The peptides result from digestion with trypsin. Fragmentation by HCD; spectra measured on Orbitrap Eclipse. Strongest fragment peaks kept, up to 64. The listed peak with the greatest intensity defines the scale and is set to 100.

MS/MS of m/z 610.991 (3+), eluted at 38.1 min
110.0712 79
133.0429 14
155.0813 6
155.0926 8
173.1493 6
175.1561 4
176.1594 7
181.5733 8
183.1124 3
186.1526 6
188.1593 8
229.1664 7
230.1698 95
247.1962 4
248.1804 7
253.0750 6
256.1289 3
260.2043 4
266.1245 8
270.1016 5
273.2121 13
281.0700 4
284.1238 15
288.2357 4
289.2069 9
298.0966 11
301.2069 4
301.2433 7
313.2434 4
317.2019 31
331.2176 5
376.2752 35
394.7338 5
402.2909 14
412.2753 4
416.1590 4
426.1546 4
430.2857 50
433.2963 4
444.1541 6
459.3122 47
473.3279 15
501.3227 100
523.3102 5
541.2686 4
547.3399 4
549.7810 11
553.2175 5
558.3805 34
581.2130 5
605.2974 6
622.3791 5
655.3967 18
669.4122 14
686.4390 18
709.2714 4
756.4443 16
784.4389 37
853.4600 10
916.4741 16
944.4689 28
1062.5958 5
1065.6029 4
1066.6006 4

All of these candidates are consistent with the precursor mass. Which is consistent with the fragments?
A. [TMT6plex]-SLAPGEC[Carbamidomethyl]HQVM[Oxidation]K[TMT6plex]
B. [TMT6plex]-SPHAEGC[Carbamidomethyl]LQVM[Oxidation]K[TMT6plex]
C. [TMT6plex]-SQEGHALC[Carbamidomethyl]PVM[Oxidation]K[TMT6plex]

A, peptide [TMT6plex]-SLAPGEC[Carbamidomethyl]HQVM[Oxidation]K[TMT6plex]. How many b and y ions match? 11 for A, 6 for B and 5 for C.

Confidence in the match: very high, 99%
Matched peaks:
  110.0712 imm. H
  133.0429 imm. C(cam)
  155.0813 internal PG
  230.1698 tag ion
  266.1245 internal HQ
  270.1016 internal C[Carbamidomethyl]H-CO
  284.1238 internal PGE
  289.2069 a1
  298.0966 internal C[Carbamidomethyl]H
  317.2019 b1
  376.2752 y1
  402.2909 a2
  412.2753 b2-H2O
  426.1546 internal C[Carbamidomethyl]HQ
  430.2857 b2
  444.1541 internal PGEC[Carbamidomethyl]
  459.3122 y2-CH4SO
  473.3279 a3
  501.3227 b3
  523.3102 y2
  541.2686 b8 2+
  558.3805 y3-CH4SO
  581.2130 internal PGEC[Carbamidomethyl]H
  605.2974 b9 2+
  622.3791 y3
  655.3967 b5
  686.4390 y4-CH4SO
  709.2714 internal PGEC[Carbamidomethyl]HQ
  756.4443 a6
  784.4389 b6
  916.4741 a7
  944.4689 b7